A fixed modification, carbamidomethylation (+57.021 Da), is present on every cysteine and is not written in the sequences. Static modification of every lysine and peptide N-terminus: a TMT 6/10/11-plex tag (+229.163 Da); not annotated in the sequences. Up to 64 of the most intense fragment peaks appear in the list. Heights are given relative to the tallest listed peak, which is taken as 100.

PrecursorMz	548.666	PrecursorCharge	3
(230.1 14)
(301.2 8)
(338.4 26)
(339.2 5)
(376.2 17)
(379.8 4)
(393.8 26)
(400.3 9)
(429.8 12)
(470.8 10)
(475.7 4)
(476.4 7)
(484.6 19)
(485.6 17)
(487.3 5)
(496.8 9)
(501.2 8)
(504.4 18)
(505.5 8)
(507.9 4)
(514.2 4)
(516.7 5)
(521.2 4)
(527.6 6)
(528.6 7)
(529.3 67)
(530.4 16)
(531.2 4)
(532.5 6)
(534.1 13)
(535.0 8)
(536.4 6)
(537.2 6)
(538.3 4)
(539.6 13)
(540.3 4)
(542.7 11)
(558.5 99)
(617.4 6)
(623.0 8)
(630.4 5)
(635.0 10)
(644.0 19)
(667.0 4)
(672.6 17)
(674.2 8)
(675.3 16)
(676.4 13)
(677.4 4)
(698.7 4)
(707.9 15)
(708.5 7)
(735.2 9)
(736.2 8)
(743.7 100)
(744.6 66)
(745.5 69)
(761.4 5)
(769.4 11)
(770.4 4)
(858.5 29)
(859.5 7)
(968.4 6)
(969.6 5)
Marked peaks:
y1 +K	376.2
y2 +Q	504.4
y3 +L	617.4
y5 +SG	761.4
y6 +P	858.5
y6++	429.8
y7++ +R	507.9
y8++ +T	558.5
y9++ +E	623.0
y10++ +V	672.6
b1 +A	301.2
b2 +V	400.3
b3 +E	529.3
b4 +T	630.4
b5++ +R	393.8
b10++	635.0
y2-NH3	487.3
a3	501.2
precursor-H2O+++	542.7
y2 isotope	505.5
b3 isotope	530.4
y6 isotope	859.5
Candidate peptides: {"AVETRPSGLQK": 0.99}
Mods: only the fixed ones; Molecular formula: C66[13C]8H128N18[15N]2O21; Theoretical neutral mass: 1642.9772 Da; Intensity explained: 41%; Protein's organism: Mus musculus; Residues whose order the peaks leave open: S7-G8

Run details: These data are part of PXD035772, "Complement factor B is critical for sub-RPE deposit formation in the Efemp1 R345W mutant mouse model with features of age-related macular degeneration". Species of origin: Mus musculus. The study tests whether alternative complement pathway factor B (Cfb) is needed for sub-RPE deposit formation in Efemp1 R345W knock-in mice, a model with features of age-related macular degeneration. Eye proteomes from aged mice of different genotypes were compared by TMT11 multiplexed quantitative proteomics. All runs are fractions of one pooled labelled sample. The proteins had been digested by trypsin. Precursors were fragmented using CID; instrument: Orbitrap Fusion Lumos. Fragment m/z values are accurate only to about 0.5.